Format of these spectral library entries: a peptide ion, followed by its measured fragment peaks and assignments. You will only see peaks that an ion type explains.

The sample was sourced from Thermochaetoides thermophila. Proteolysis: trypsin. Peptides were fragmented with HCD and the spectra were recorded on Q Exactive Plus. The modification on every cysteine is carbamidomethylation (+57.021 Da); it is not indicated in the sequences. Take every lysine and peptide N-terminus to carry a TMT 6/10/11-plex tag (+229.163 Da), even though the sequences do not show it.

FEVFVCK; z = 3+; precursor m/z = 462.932
- 120.08/53 imm. F
- 133.04/5 imm. C(cam)
- 230.17/12 whole tag
- 260.14/3 y2-NH3++
- 268.66/7 y2++
- 318.19/1 y3++
- 349.24/2 a1+
- 376.27/31 y1+
- 377.24/7 b1+
- 478.29/7 a2+
- 506.28/66 b2+
- 519.28/2 y2-NH3+
- 536.31/100 y2+
- 577.35/16 a3+
- 605.35/84 b3+
- 635.37/26 y3+
- 724.42/11 a4+
- 752.42/50 b4+
- 782.44/3 y4+
- 851.49/3 b5+
P(correct): 99%

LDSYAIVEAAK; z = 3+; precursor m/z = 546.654
- 102.05/3 imm. E
- 136.08/16 imm. Y
- 185.16/2 int IV-CO
- 201.12/5 int VE-CO
- 213.16/2 int IV
- 224.16/3 y2++
- 229.12/8 int VE
- 230.17/10 whole tag
- 343.25/2 b1+
- 376.27/38 y1+
- 447.31/40 y2+
- 458.28/5 b2+
- 518.35/43 y3+
- 629.39/4 y4-H2O+
- 647.39/42 y4+
- 680.38/4 a4+
- 690.36/2 b4-H2O+
- 708.38/31 b4+
- 746.46/16 y5+
- 751.42/5 a5+
- 779.41/100 b5+
- 859.54/2 y6+
- 864.50/5 a6+
- 892.50/59 b6+
- 991.57/6 b7+
- 1120.60/1 b8+
P(correct): 99%

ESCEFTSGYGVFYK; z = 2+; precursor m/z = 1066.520
- 136.08/12 imm. Y
- 230.17/100 whole tag
- 331.22/21 a1+
- 359.21/50 b1+
- 376.27/78 y1+
- 418.25/9 a2+
- 446.24/22 b2+
- 539.34/52 y2+
- 578.28/21 a3+
- 606.27/26 b3+
- 686.41/84 y3+
- 707.32/27 a4+
- 735.32/73 b4+
- 785.48/19 y4+
- 842.50/53 y5+
- 854.39/23 a5+
- 882.38/51 b5+
- 955.44/12 a6+
- 965.42/8 b6-H2O+
- 983.43/39 b6+
- 1005.56/23 y6+
- 1052.45/7 b7-H2O+
- 1057.52/40 prec-H2O++
- 1058.02/59 prec-H2O++ 13C
- 1062.58/41 y7+
- 1070.46/20 b7+
- 1109.48/11 b8-H2O+
- 1127.49/29 b8+
- 1149.61/44 y8+
- 1250.66/39 y9+
- 1262.55/15 a9+
- 1290.54/29 b9+
- 1347.57/44 b10+
- 1397.73/31 y10+
- 1418.65/10 a11+
- 1446.64/36 b11+
- 1526.77/14 y11+
- 1593.70/18 b12+
- 1686.80/8 y12+
- 1756.77/8 b13+
- 1773.83/12 y13+
P(correct): 99%